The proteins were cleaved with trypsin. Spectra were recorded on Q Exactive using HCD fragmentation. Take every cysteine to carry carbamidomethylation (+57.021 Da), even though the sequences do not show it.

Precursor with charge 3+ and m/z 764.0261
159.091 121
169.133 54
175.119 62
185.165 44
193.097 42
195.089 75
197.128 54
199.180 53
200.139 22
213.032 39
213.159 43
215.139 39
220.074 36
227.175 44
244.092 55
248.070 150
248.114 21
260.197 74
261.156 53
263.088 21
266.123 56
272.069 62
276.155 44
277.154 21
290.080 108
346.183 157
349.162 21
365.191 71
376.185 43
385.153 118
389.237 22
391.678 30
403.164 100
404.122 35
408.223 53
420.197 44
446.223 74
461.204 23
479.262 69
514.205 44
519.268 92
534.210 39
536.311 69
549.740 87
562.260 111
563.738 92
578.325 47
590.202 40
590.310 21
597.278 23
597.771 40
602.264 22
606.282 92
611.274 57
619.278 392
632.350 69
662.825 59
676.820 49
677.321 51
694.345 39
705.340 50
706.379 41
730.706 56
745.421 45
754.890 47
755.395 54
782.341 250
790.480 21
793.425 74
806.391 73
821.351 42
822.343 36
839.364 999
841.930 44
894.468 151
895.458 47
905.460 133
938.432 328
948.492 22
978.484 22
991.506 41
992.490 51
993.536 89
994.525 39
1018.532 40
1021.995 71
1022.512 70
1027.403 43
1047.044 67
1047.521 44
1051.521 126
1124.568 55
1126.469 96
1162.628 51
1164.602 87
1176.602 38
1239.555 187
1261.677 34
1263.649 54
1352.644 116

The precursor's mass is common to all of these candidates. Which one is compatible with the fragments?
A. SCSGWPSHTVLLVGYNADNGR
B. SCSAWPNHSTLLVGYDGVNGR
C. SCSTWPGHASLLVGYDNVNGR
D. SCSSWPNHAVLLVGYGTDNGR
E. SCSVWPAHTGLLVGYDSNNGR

Choice D (SCSSWPNHAVLLVGYGTDNGR). Matches (b and y ions) = 6 for A, 10 for B, 5 for C, 23 for D and 5 for E.

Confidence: confident, 99%
Annotation: y1 +R (175.119) | y3 +NG (346.183) | y4 +D (461.204) | y5 +T (562.260) | y6 +G (619.278) | y7 +Y (782.341) | y7(2+) (391.678) | y8 +G (839.364) | y9 +V (938.432) | y10 +L (1051.521) | y11 +L (1164.602) | y12 +V (1263.649) | y16(2+) (841.930) | y18(2+) +SW (978.484) | y19(2+) +S (1021.995) | b2 +SC (248.070) | b9 (1027.403) | b9(2+) (514.205) | b10 +V (1126.469) | b10(2+) (563.738) | b11 +L (1239.555) | b12 +L (1352.644) | b12(2+) (676.820) | y8-H2O (821.351) | y8-NH3 (822.343) | b4-H2O (404.122) | b5-H2O (590.202) | b11-H2O(2+) (611.274) | a2 (220.074) | internal VL-CO (185.165) | internal LL-CO (199.180) | internal VL (213.159) | internal LL (227.175) | internal PNH (349.162) | internal PNHA (420.197) | internal PNHAV (519.268) | internal PNHAVL (632.350) | immonium W (159.091) | b12(2+) isotope (677.321)